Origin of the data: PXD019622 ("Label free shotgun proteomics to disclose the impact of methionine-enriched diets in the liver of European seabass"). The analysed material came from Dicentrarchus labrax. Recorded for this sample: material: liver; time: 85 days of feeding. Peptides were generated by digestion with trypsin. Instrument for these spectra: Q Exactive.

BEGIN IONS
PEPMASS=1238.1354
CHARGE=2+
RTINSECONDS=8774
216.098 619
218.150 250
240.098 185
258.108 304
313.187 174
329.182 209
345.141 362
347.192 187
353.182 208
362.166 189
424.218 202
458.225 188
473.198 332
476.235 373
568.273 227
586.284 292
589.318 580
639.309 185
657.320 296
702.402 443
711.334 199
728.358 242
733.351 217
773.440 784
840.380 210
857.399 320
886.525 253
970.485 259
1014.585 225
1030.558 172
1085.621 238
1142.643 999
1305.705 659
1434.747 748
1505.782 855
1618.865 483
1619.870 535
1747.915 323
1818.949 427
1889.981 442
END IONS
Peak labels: y2 +AK 218.15; y3 +E 347.19; y4 +E 476.24; y5 +L 589.32; y6 +L 702.40; y7 +A 773.44; y8 +I 886.53; y9 +Q 1014.59; y10 +A 1085.62; y11 +G 1142.64; y12 +Y 1305.71; y13 +E 1434.75; y14 +A 1505.78; y15 +L 1618.87; y16 +E 1747.92; y17 +A 1818.95; y18 +A 1889.98; b2 +SQ 216.10; b3 +E 345.14; b4 +Q 473.20; b5 +L 586.28; b6 +A 657.32; b7 +A 728.36; b8 +E 857.40; b9 +L 970.49; y3-H2O 329.18; y4-H2O 458.23; b5-H2O 568.27; b6-H2O 639.31; b7-NH3 711.33; b8-NH3 840.38; internal-QE-H2O 240.10; internal-QE 258.11; internal-QLA 313.19; y15 13C 1619.87
Potential peptides:
* SQEQLAAELAEYGAQIALLEEAK - confident
Modifications: none; Molecular formula: C108H175N27O39; Mass error: +0.9 ppm; Matched intensity: 93%; Bonds covered: 20 of 22; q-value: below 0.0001; Protein: Ezrin a (ezra, A0A8C4NRF9); Position in protein: 438-460; Measured neutral mass: 2474.256 Da